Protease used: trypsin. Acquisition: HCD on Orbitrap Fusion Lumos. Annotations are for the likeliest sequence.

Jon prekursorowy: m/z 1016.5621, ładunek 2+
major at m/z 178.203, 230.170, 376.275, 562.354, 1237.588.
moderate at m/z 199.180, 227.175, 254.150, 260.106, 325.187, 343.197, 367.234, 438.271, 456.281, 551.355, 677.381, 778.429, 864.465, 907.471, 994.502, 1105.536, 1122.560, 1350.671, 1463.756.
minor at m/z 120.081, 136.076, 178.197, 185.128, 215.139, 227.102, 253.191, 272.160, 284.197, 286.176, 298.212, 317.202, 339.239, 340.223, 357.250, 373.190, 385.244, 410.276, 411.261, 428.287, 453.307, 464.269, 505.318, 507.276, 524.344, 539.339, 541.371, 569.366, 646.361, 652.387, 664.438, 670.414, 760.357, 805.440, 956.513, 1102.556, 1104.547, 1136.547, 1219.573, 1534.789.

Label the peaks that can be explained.
185.128 -> int. LA | 199.180 -> a2 | 215.139 -> int. TL | 227.175 -> b2 | 230.170 -> whole tag | 254.150 -> int. LGT-H2O | 272.160 -> int. LGT | 284.197 -> b3 | 286.176 -> int. TLA | 298.212 -> int. LAL | 343.197 -> int. GTLA | 357.250 -> a4 | 367.234 -> b4-H2O | 376.275 -> y1 | 385.244 -> b4 | 541.371 -> a6 | 551.355 -> b6-H2O | 562.354 -> y2 | 569.366 -> b6 | 664.438 -> b7-H2O | 677.381 -> y3 | 778.429 -> y4 | 907.471 -> y5 | 994.502 -> y6 | 1104.547 -> y7-H2O | 1105.536 -> y7-NH3 | 1122.560 -> y7 | 1219.573 -> y8-H2O | 1237.588 -> y8 | 1350.671 -> y9 | 1463.756 -> y10 | 1534.789 -> y11

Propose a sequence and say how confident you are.
ILGTLALIDQSETDWK[TMT6plex]
P(correct): 0.99
Other contenders: none found

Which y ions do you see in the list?
y1, y2, y3, y4, y5, y6, y7, y8, y9, y10 and y11.